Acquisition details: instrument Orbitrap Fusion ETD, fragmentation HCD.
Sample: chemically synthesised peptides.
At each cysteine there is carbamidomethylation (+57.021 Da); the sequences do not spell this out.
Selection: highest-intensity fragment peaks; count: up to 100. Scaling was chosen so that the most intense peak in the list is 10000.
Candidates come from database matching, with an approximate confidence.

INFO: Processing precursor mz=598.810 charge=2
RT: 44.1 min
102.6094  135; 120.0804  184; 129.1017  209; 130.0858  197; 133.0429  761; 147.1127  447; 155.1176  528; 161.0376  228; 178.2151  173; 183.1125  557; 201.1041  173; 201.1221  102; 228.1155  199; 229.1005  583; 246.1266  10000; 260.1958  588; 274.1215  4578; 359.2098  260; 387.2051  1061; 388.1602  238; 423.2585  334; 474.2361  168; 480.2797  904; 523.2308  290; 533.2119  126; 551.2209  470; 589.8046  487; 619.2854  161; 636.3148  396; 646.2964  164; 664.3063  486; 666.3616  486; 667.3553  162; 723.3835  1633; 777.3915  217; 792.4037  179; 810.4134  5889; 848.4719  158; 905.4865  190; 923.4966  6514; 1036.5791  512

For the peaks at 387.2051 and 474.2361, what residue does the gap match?
The match is serine (S): gap 87.0310, residue mass 87.0320.

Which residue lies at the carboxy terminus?
It is lysine (K).

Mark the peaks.
147.11 = y1 | 260.20 = y2 | 423.26 = y3 | 480.28 = y4 | 666.36 = y5 | 723.38 = y6 | 810.41 = y7 | 923.50 = y8 | 1036.58 = y9 | 274.12 = b2 | 387.21 = b3 | 474.24 = b4 | 129.10 = y1-H2O | 130.09 = y1-NH3 | 792.40 = y7-H2O | 905.49 = y8-H2O | 133.04 = a1 | 246.13 = a2 | 359.21 = a3 | 589.80 = precursor-H2O²⁺ | 183.11 = int. IS-H2O | 201.12 = int. IS | 388.16 = int. SGWG | 667.36 = y5 iso1

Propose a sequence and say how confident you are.
CLISGWGYLK (0.99)